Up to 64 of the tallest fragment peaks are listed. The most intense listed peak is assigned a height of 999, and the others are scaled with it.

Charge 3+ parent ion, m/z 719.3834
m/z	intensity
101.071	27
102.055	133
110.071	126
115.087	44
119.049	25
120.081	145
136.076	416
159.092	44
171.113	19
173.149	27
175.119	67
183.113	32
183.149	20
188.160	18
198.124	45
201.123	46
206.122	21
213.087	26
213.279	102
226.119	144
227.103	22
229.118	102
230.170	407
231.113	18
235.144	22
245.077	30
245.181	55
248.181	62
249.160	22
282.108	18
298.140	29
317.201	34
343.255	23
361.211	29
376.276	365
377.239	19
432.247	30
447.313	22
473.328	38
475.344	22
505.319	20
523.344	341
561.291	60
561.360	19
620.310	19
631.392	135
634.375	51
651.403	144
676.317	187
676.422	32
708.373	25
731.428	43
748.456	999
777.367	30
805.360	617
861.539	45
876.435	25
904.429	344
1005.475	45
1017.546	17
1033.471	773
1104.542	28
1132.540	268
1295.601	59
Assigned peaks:
m/z 376.28: y(1)+
m/z 523.34: y(2)+
m/z 651.40: y(3)+
m/z 748.46: y(4)+
m/z 861.54: y(5)+
m/z 361.21: b(1)+
m/z 432.25: b(2)+
m/z 561.29: b(3)+
m/z 676.32: b(4)+
m/z 805.36: b(5)+
m/z 904.43: b(6)+
m/z 1033.47: b(7)+
m/z 1132.54: b(8)+
m/z 1295.60: b(9)+
m/z 634.38: y(3)-NH3+
m/z 731.43: y(4)-NH3+
m/z 777.37: a(5)+
m/z 876.44: a(6)+
m/z 1005.48: a(7)+
m/z 1104.54: a(8)+
m/z 198.12: internal-PQ-CO
m/z 201.12: internal-EV-CO
m/z 226.12: internal-PQ
m/z 229.12: internal-EV
m/z 245.08: internal-ED
m/z 101.07: imm Q
m/z 102.06: imm E
m/z 120.08: imm F
m/z 136.08: imm Y
m/z 230.17: whole tag
Top hit: (tmt)-MAEDEVEVYIPQFK(tmt) - 99%
Molecular formula: C93[13C]8H156N18[15N]2O29S | Calculated mass: 2155.1277 Da | Mass error: +0.3 ppm | Intensity explained: 83% | Bonds covered: 13 of 13 | Protein match: Plasminogen activator inhibitor 2 (SERPINB2, P05120) | Location: 300-313 | Residues the ladder does not order: none

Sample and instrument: This one is from Homo sapiens. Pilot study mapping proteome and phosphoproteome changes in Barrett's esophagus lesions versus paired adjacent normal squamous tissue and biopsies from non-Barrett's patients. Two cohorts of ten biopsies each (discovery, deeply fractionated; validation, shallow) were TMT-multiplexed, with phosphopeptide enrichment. Sample conditions: material: esophageal biopsy; multiplexed: Barrett's esophagus, paired adjacent normal and non-Barrett's control biopsies. Proteins were digested with trypsin. For these measurements the instrument was Q Exactive HF-X. Multiply charged fragments may be listed at their singly charged m/z, since the data were charge-deconvoluted.